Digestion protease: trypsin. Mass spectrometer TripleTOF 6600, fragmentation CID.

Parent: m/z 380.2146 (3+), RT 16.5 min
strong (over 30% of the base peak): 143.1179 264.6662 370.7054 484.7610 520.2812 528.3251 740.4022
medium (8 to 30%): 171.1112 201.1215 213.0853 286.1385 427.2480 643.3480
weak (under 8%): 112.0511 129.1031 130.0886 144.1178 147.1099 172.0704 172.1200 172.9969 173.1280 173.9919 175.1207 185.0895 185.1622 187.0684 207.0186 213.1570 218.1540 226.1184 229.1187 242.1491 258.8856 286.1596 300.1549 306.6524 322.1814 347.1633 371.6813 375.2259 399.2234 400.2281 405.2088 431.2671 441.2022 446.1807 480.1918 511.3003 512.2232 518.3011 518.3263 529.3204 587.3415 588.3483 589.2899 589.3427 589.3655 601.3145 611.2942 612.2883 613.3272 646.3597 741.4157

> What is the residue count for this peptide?
It has 10 residues.

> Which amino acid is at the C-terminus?
Lysine [K].

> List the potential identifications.
VADLPDPQRK (secure)

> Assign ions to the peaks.
129.1031  y1-H2O
130.0886  y1-NH3
143.1179  a2
147.1099  y1
171.1112  b2
201.1215  DL-CO internal
213.0853  PD internal
226.1184  PQ internal
229.1187  DL internal
264.6662  y4^2+
286.1385  b3
300.1549  ADL internal
322.1814  y5^2+
370.7054  y6^2+
399.2234  b4
427.2480  y7^2+
431.2671  y3
484.7610  y8^2+
511.3003  y4-NH3
520.2812  y9^2+
528.3251  y4
611.2942  b6
643.3480  y5
740.4022  y6

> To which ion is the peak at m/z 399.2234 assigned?
For m/z 399.2234, the assignment is b4: the first 4 residues (VADL), charge 1+.

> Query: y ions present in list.
y1, y3, y4, y5, y6, y7, y8 and y9.